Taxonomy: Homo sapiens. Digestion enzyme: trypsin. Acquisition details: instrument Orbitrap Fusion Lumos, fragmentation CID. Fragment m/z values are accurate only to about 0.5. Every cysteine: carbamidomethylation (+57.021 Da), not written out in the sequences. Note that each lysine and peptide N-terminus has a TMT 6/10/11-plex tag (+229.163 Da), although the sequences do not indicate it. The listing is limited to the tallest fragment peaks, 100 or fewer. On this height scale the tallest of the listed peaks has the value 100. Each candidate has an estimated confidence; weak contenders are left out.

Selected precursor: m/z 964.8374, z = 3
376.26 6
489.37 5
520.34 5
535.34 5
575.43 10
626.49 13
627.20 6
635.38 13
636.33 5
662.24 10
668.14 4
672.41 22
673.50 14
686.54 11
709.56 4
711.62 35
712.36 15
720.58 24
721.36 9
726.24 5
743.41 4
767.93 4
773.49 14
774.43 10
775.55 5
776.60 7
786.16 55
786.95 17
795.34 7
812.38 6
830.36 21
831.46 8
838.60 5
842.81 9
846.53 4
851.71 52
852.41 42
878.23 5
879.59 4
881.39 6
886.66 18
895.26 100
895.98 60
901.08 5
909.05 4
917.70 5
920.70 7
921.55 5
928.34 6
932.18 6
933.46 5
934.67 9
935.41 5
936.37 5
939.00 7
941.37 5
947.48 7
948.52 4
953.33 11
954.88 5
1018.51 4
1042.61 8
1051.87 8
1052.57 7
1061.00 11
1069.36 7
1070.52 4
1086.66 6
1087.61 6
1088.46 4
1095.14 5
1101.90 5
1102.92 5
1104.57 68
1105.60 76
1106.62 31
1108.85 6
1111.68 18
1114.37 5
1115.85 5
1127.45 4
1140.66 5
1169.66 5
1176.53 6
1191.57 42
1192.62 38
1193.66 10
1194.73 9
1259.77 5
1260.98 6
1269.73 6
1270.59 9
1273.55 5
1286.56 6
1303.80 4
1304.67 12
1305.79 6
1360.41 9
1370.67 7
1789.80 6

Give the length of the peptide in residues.
27 residues.

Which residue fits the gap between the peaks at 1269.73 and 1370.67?
The residue matching the gap of 100.94 is threonine (T), residue mass 101.05.

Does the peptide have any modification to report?
Nope.

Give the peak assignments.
[(575.43, "y5"), (672.41, "y6 +P"), (773.49, "y7 +T"), (1104.57, "y10 +PSF"), (1191.57, "y11 +S"), (1304.67, "y12 +L"), (662.24, "b5"), (830.36, "b7 +PA"), (1269.73, "b12"), (635.38, "b12++"), (1370.67, "b13 +T"), (851.71, "b16++ +SML"), (895.26, "b17++ +S"), (1061.00, "b20++ +PSF"), (720.58, "b14-H2O++"), (786.16, "b15-H2O++"), (934.67, "b18-H2O++"), (831.46, "b7 M+1"), (1192.62, "y11 M+1"), (1305.79, "y12 M+1")]

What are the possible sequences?
GNSSSPAPAASITSMLSPSFTPTSVIR (almost certain, 99%)

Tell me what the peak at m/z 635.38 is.
Ion b12++ is the peak at m/z 635.38: the first 12 residues (GNSSSPAPAASI), charge 2+.

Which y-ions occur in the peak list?
y5, y6, y7, y10, y11 and y12.

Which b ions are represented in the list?
b5, b7, b12, b13, b16, b17 and b20.

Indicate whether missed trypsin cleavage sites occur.
None present.